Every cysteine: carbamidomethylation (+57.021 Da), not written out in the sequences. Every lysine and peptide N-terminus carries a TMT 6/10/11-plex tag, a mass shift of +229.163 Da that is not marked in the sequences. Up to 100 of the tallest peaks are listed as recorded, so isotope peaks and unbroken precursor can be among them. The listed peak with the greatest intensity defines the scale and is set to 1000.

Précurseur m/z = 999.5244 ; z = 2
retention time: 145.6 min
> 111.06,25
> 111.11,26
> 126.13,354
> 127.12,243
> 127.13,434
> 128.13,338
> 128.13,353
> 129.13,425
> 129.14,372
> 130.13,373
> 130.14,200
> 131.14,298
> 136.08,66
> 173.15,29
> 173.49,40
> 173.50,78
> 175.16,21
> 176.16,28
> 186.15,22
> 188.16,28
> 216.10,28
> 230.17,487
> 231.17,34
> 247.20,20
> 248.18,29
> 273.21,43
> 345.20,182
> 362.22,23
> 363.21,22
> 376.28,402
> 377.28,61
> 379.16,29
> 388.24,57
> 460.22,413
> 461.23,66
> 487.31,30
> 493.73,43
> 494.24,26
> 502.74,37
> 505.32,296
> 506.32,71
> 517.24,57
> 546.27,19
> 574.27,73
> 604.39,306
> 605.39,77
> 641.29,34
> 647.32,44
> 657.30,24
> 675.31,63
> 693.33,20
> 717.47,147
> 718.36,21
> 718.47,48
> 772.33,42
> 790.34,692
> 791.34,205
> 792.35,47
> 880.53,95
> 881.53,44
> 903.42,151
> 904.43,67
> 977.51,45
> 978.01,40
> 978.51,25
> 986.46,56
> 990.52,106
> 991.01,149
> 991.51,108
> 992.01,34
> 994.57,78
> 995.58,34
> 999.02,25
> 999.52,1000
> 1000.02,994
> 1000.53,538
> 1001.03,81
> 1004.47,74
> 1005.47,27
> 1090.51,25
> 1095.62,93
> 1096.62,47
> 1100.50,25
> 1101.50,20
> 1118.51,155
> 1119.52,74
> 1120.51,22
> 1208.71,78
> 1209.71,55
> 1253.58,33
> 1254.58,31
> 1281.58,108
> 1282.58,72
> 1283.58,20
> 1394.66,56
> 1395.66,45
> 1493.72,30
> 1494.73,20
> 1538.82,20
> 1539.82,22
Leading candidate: DDGGTDITNYIVEK (confident)
Elemental formula: C81[13C]8H142N18[15N]2O31; Calculated monoisotopic mass: 1997.0359 Da; Mass error: -0.8 ppm; Explained intensity: 94%; Bonds covered: 13 of 13; Precursor neutral mass: 1997.034 Da
Fragment annotation:
y1: 376.28
y2: 505.32
y3: 604.39
y4: 717.47
y5: 880.53
y6: 994.57
y7: 1095.62
y8: 1208.71
y12: 1538.82
b1: 345.20
b2: 460.22
b3: 517.24
b4: 574.27
b5: 675.31
b6: 790.34
b7: 903.42
b8: 1004.47
b9: 1118.51
b10: 1281.58
b11: 1394.66
b12: 1493.72
y2-H2O: 487.31
b5-H2O: 657.30
b6-H2O: 772.33
b8-H2O: 986.46
b9-H2O: 1100.50
a4: 546.27
a5: 647.32
a9: 1090.51
a10: 1253.58
precursor-H2O²⁺: 990.52
precursor-NH3²⁺: 991.01
precursor²⁺: 999.52
TN internal: 216.10
TNY internal: 379.16
immonium Y: 136.08
intact tag: 230.17
tag reporter: 126.13
tag reporter: 127.12
tag reporter: 127.13
tag reporter: 128.13
tag reporter: 128.13
tag reporter: 129.13
tag reporter: 129.14
tag reporter: 130.13
tag reporter: 130.14
tag reporter: 131.14
intact tag+i: 231.17
y1+i: 377.28
b2+i: 461.23
y2+i: 506.32
y3+i: 605.39
y4+i: 718.47
b6+i: 791.34
b6+2i: 792.35
y5+i: 881.53
b7+i: 904.43
precursor-NH3²⁺+i: 991.51
precursor-NH3²⁺+2i: 992.01
y6+i: 995.58
precursor²⁺+i: 1000.02
precursor²⁺+2i: 1000.53
precursor²⁺+3i: 1001.03
b8+i: 1005.47
y7+i: 1096.62
b9-H2O+i: 1101.50
b9+i: 1119.52
b9+2i: 1120.51
y8+i: 1209.71
a10+i: 1254.58
b10+i: 1282.58
b10+2i: 1283.58
b11+i: 1395.66
b12+i: 1494.73
y12+i: 1539.82

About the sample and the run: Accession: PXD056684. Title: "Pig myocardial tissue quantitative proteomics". This sample is of Sus scrofa domesticus origin. Sample details: strain: Large White; material: myocardial tissue. Protein cleavage by trypsin. Data were collected with HCD fragmentation on Orbitrap Fusion.